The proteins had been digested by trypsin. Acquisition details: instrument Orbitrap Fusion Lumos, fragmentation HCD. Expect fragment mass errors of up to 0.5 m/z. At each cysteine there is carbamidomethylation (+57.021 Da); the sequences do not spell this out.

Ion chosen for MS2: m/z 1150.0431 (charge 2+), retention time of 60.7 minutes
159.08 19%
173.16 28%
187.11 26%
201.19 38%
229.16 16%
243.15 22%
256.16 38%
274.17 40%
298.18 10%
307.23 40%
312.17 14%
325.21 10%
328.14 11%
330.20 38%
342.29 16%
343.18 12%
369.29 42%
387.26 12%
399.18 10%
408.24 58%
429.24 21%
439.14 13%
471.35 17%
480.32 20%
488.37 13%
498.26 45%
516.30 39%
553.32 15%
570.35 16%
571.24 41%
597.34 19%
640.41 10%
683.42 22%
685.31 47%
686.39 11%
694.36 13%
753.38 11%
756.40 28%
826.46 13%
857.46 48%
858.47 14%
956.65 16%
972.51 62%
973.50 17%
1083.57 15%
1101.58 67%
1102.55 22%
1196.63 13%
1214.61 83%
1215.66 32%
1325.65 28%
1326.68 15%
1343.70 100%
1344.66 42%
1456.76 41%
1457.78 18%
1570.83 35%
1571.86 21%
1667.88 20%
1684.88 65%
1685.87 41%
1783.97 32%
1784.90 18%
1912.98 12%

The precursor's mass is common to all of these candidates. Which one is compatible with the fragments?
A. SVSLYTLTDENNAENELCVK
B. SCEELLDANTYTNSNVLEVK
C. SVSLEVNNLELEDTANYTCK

C, i.e. SVSLEVNNLELEDTANYTCK. b and y ion matches: 5 for A, 1 for B and 20 for C.

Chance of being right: 0.99
Annotation: a2+ 159.08, b2+ 187.11, b3-H2O+ 256.16, b3+ 274.17, y2+ 307.23, b4-H2O+ 369.29, b4+ 387.26, y3+ 408.24, a5+ 488.37, b5-H2O+ 498.26, b5+ 516.30, y4-H2O+ 553.32, y4+ 571.24, b6-H2O+ 597.34, y5+ 685.31, y5+ 13C 686.39, y6+ 756.40, b8-NH3+ 826.46, y7+ 857.46, y7+ 13C 858.47, b9+ 956.65, y8+ 972.51, y8+ 13C 973.50, y9-H2O+ 1083.57, y9+ 1101.58, y9+ 13C 1102.55, y10-H2O+ 1196.63, y10+ 1214.61, y10+ 13C 1215.66, y11-H2O+ 1325.65, y11-H2O+ 13C 1326.68, y11+ 1343.70, y11+ 13C 1344.66, y12+ 1456.76, y12+ 13C 1457.78, y13+ 1570.83, y13+ 13C 1571.86, y14-NH3+ 1667.88, y14+ 1684.88, y14+ 13C 1685.87, y15+ 1783.97, y15+ 13C 1784.90, y16+ 1912.98